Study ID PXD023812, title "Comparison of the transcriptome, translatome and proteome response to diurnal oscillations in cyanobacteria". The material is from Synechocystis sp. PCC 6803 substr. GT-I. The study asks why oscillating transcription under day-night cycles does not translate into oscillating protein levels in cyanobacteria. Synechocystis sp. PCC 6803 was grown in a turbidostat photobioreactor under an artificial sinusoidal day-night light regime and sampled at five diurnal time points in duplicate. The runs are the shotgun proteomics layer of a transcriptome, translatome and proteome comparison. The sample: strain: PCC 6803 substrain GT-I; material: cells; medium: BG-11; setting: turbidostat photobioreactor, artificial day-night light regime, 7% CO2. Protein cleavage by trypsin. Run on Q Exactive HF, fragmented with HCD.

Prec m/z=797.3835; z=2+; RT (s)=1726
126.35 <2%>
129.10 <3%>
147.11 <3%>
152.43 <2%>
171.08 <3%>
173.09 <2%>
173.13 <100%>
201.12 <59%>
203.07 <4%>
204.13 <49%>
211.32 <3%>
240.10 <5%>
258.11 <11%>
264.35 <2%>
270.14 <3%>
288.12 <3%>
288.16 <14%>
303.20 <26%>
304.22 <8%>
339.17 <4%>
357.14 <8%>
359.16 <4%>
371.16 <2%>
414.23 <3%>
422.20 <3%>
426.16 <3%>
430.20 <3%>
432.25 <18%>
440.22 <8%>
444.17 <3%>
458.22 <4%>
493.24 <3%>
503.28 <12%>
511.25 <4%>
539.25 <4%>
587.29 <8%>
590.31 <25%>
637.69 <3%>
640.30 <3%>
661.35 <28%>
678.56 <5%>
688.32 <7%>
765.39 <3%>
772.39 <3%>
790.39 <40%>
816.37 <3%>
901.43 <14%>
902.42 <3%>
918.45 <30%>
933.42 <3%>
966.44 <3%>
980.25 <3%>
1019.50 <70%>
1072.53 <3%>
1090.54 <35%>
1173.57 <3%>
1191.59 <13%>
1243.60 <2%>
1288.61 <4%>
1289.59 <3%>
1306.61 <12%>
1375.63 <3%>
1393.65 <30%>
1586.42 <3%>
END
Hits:
- SLSS[+27.9949]TATQEASAEVGK | highly likely
Formula: C64H108N18O29
Explained intensity: 87%
Bonds covered: 14 of 15
Species: Synechocystis sp.
Neutral mass: 1592.752 Da
Peak assignments: 173.13: a2, 1019.50: y10, 201.12: b2, 204.13: y2, 790.39: y8, 1090.54: y11, 1393.65: y14, 918.45: y9, 661.35: y7, 303.20: y3, 590.31: y6, 432.25: y4, 288.16: b3, 901.43: y9-NH3, 1191.59: y12, 1306.61: y13, 503.28: y5, 258.11: int. QE, 587.29: y12-H2O²⁺, 688.32: y14-H2O²⁺, 240.10: int. QE-H2O, 359.16: int. TQE, 1288.61: y13-H2O, 203.07: int. SS[+27.9949], 1072.53: y11-H2O, 414.23: y4-H2O, 129.10: y1-H2O, 270.14: b3-H2O, 147.11: y1, 288.12: int. S[+27.9949]TA, 430.20: int. ATQE, 1375.63: y14-H2O, 1173.57: y12-H2O, 772.39: y8-H2O, 933.42: b9, 1289.59: y13-NH3, 173.09: int. TA